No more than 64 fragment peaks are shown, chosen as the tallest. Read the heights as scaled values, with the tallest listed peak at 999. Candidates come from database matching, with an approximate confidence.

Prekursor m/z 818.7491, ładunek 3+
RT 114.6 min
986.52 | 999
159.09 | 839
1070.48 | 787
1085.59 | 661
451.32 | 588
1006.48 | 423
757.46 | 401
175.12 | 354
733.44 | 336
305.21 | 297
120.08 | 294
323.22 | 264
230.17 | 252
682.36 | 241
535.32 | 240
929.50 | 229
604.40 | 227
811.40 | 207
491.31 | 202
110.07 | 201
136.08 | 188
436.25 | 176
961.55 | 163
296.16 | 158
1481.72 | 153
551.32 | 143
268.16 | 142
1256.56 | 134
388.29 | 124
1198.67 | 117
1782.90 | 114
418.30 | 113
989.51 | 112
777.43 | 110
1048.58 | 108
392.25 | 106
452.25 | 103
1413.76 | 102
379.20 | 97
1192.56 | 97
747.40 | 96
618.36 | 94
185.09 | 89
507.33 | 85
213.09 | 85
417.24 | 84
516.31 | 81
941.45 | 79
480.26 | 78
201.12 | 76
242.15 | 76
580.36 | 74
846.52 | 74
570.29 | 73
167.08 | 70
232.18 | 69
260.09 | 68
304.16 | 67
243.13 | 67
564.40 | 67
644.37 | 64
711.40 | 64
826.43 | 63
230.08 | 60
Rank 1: (+304.21)-MVM(+15.99)ESGDWLVGGDLQVLER
How sure: likely, 75%
Next best: (+304.21)-M(+15.99)VMESGDWLVGGDLQVLER (unlikely, 20%)
Neutral mass: 2453.225 Da
Fragment annotation under the best match: y1 at 175.12; y2 at 304.16; y3 at 417.24; y4 at 516.31; y5 at 644.37; y6 at 757.46; y8 at 929.50; y9 at 986.52; y10 at 1085.59; y11 at 1198.67; b1 at 436.25; b2 at 535.32; b3 at 682.36; b4 at 811.40; b7 at 1070.48; b8 at 1256.56; b3-CH4SO at 618.36; b4-CH4SO at 747.40; b7-CH4SO at 1006.48; b8-CH4SO at 1192.56; a2 at 507.33; internal GGD at 230.08; internal LQ at 242.15; internal LE at 243.13; internal SGD at 260.09; Imm-W at 159.09; intact tag at 305.21

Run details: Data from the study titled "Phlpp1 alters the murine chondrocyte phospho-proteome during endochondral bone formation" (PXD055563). Organism(s): Mus musculus. Conditions of this sample: material: chondrocytes; extract: total protein (unenriched); fraction: 11. Proteolysis was carried out with trypsin. Tandem mass spectra were obtained on Orbitrap Fusion Lumos.